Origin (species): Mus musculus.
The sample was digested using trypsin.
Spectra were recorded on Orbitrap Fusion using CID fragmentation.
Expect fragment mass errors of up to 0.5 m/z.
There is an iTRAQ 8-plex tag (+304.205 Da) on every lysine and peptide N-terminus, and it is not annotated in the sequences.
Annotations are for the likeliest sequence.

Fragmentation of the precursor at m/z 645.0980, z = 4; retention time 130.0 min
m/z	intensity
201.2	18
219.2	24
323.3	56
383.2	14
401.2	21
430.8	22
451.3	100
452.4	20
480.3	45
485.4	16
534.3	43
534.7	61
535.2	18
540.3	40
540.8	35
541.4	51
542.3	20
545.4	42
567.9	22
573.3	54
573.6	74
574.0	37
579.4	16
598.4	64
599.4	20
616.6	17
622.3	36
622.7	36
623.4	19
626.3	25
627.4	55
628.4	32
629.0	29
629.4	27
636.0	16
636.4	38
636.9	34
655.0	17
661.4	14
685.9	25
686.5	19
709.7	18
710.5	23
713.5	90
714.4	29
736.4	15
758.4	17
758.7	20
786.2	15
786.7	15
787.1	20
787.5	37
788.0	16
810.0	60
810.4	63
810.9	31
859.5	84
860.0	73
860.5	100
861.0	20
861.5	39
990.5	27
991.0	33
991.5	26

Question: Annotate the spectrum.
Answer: 451.3 y1, 860.5 y4, 713.5 y3, 859.5 b12^2, 598.4 y2, 810.0 b11^2, 541.4 b2, 480.3 y5^2, 991.0 b14^2, 629.0 b8^2, 714.4 y3+i, 685.9 b9^2, 430.8 y4^2, 401.2 b4^2, 599.4 y2+i, 542.3 b2+i, 452.4 y1+i, 579.4 b7^2, 736.4 b10^2, 661.4 y8^2

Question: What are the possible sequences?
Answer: {"VHYPVAWVNTM[+15.9949]VFDFK": 0.99}